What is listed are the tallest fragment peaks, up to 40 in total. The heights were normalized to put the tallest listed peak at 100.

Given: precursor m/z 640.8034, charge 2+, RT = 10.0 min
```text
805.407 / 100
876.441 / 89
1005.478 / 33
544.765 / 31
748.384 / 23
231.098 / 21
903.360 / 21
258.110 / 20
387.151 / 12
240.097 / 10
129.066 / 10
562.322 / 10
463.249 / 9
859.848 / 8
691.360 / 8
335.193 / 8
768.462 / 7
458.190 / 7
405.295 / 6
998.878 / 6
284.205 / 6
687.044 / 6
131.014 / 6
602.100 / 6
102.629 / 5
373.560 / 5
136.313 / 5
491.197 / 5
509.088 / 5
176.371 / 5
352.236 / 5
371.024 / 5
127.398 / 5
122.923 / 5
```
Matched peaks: int(AG) at 129.066; int(TE) at 231.098; b3-H2O at 258.110; y3 at 335.193; b4-H2O at 387.151; b5-H2O at 458.190; y4 at 463.249; y11-H2O++ at 544.765; y5 at 562.322; y6 at 691.360; y7 at 748.384; y8 at 805.407; y9 at 876.441; y10 at 1005.478
Top candidate: SSTEAGGEVQTSK
Est. probability: 99%
Other possibilities: none
Modified residues: none; Precursor error: +2.4 ppm; Taxon: Homo sapiens; Neutral mass: 1279.592 Da; Residues whose order the peaks leave open: S1-T3, T11-K13

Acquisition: The sample comes from Homo sapiens. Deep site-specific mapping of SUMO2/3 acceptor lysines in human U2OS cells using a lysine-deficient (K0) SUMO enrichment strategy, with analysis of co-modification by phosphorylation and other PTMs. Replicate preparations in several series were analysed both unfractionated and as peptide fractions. Sample details: strain: U2OS; material: cells; method: Q Exactive HF; fraction: F0. Proteolytic enzyme: trypsin. Fragmented using HCD.